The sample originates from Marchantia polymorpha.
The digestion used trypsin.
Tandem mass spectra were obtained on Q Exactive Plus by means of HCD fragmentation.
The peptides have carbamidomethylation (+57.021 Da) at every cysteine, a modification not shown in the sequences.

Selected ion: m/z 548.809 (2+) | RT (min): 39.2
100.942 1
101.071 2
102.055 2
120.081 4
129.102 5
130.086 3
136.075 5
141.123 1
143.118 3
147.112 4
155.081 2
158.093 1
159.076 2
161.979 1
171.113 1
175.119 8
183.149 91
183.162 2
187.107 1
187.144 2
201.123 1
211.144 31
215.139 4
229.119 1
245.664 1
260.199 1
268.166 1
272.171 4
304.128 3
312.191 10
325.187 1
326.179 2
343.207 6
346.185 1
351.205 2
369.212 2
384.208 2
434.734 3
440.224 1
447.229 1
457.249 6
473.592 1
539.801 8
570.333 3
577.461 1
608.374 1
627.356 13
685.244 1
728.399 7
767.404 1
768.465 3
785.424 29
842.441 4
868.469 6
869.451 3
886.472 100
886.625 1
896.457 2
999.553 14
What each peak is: 175.119 (y1+ +R), 343.207 (y3+ +PA), 457.249 (y4+ +N), 570.333 (y5+ +I), 627.356 (y6+ +G), 728.399 (y7+ +T), 785.424 (y8+ +G), 886.472 (y9+ +T), 999.553 (y10+ +I), 211.144 (b2+ +PI), 312.191 (b3+ +T), 369.212 (b4+ +G), 158.093 (y1-NH3+), 326.179 (y3-NH3+), 440.224 (y4-NH3+), 384.208 (y8-H2O++), 868.469 (y9-H2O+), 869.451 (y9-NH3+), 434.734 (y9-H2O++), 351.205 (b4-H2O+), 183.149 (a2+), 539.801 (prec-H2O++), 143.118 (int(GI-CO)), 159.076 (int(TG)), 171.113 (int(GI)), 187.144 (int(IT-CO)), 215.139 (int(IT)), 325.187 (int(INP))
Top hit: PITGTGINPAR (prob. 99%)
Monoisotopic mass: 1095.6037 Da; Intensity explained: 85%; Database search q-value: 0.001; Neutral mass: 1095.603 Da; Peptide ends: one end was not made by the enzyme; Order not fixed by the main ion series: P9-A10